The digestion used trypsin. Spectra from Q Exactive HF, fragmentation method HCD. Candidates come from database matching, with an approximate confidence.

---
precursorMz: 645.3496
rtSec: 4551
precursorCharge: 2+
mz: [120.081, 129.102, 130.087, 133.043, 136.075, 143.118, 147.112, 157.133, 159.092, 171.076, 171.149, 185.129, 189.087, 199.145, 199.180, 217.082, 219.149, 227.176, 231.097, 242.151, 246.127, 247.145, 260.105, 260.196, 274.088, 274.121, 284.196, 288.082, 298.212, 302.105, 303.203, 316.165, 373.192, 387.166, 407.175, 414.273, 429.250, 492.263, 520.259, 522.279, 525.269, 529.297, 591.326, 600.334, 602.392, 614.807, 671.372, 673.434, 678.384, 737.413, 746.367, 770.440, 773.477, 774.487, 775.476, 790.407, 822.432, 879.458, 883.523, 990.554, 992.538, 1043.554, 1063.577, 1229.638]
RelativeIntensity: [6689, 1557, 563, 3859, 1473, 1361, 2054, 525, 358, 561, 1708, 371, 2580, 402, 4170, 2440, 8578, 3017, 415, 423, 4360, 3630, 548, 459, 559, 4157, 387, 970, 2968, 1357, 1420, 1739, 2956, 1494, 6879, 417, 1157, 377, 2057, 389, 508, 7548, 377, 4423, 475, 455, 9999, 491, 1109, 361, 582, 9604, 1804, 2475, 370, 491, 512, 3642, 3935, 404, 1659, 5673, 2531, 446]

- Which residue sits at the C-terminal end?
  Lysine, K.

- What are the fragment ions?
  147.11: y1
303.20: y3
529.30: y5
600.33: y6
671.37: y7
770.44: y8
883.52: y9
1043.55: y10
522.28: y10 2+
247.15: b2
407.18: b3
520.26: b4
129.10: y1-H2O
130.09: y1-NH3
219.15: a2
492.26: a4
242.15: VAA internal
246.13: C[+57.0215]L-CO internal
260.11: VC[+57.0215] internal
274.12: C[+57.0215]L internal
284.20: LVA internal
373.19: VC[+57.0215]L internal
120.08: imm(F)
133.04: imm(C(cam))

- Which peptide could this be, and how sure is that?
  1) FVC[+57.0215]LVAAPEGVK, 99%
Likely interfering peptide: LIALGGSPYATVK (2+), giving b2 227.18, b3 298.21, y6 678.38, y8 822.43, y9 879.46, y10 992.54, y11 1063.58